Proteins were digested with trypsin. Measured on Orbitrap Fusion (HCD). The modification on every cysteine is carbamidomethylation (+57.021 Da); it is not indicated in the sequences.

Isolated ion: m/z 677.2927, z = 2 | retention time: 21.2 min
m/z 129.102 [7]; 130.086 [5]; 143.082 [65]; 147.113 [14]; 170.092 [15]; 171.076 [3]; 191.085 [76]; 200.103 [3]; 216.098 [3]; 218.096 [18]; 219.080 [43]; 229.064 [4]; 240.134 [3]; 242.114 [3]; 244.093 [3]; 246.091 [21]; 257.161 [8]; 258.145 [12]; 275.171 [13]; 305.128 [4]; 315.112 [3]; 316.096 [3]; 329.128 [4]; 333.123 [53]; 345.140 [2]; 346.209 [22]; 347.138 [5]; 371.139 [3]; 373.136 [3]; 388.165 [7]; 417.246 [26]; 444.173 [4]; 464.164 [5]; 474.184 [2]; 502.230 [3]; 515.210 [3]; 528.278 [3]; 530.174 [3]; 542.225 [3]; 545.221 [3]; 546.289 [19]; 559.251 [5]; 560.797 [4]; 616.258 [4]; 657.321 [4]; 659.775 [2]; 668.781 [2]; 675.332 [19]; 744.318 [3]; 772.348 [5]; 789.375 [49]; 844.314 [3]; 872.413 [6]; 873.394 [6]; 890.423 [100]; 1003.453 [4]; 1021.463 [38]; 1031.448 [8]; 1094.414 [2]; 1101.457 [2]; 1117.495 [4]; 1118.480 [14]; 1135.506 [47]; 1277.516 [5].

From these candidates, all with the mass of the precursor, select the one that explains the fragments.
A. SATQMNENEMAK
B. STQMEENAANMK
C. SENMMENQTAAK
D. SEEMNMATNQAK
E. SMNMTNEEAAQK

E - SMNMTNEEAAQK. Looking at matched b and y ions, we get 1 for A, 1 for B, 1 for C, 2 for D and 13 for E.

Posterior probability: 0.99
Peak annotations: 129.10 is y1-18, 130.09 is y1-17, 143.08 is internal AA, 147.11 is y1, 191.09 is a2, 200.10 is internal AQ, 216.10 is internal TN, 218.10 is internal MN-28, 219.08 is b2, 244.09 is internal NE, 246.09 is internal MN, 257.16 is y2-18, 258.15 is y2-17, 275.17 is y2, 305.13 is a3, 315.11 is b3-18, 316.10 is b3-17, 329.13 is internal NMT-18, 333.12 is b3, 345.14 is internal TNE, 346.21 is y3, 347.14 is internal NMT, 373.14 is internal NEE, 417.25 is y4, 444.17 is internal NEEA, 464.16 is b4, 474.18 is internal TNEE, 502.23 is y9-18^2, 528.28 is y5-18, 546.29 is y5, 559.25 is y10-18^2, 657.32 is y6-18, 668.78 is parent-17^2, 675.33 is y6, 772.35 is y7-17, 789.38 is y7, 872.41 is y8-18, 873.39 is y8-17, 890.42 is y8, 1003.45 is y9-18, 1021.46 is y9, 1117.50 is y10-18, 1118.48 is y10-17, 1135.51 is y10